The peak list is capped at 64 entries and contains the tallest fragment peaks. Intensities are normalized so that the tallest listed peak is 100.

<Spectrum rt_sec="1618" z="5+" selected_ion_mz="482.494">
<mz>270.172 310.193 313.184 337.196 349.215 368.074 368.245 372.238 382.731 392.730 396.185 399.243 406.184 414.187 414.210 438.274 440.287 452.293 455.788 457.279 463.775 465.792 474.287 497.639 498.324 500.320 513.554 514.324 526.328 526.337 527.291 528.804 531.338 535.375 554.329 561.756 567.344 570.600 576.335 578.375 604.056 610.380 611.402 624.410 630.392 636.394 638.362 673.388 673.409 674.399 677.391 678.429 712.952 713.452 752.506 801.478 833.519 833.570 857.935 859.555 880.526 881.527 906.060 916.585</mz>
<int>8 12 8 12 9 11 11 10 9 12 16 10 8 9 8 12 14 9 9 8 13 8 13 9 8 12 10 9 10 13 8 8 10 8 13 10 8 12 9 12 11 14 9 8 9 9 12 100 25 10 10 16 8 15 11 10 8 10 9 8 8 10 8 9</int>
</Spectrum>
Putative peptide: [Acetyl]-SMLKPSGLKAPTKILKPGSTALK, probability 90%
Calculated monoisotopic mass: 2407.4236 Da
Share of listed intensity explained: 30%
Cleavages seen: 8 of 22
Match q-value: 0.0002
Measured neutral mass: 2407.434 Da
Order taken from the database: S1-K4, P5-G7, L8-K9, A10-T12, G18-K23
Annotation: y(6) = 576.335, y(7) +P = 673.388, y(7)^2 = 337.196, y(8) +K = 801.478, y(10)^2 +IL = 514.324, y(11)^2 +K = 578.375, y(14)^2 +APT = 712.952, y(16)^2 +LK = 833.519, y(19)^3 +PSG = 636.394, y(8)-NH3^2 = 392.730, KPS internal = 313.184, PTKI internal = 440.287, PSGLKA internal = 554.329

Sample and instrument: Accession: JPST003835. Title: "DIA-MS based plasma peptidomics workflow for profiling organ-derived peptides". The sample derives from Mus musculus. The sample: material: pancreas; extract: endogenous peptide extract. The peptides went into the measurement without being digested by a protease. Source instrument: timsTOF HT.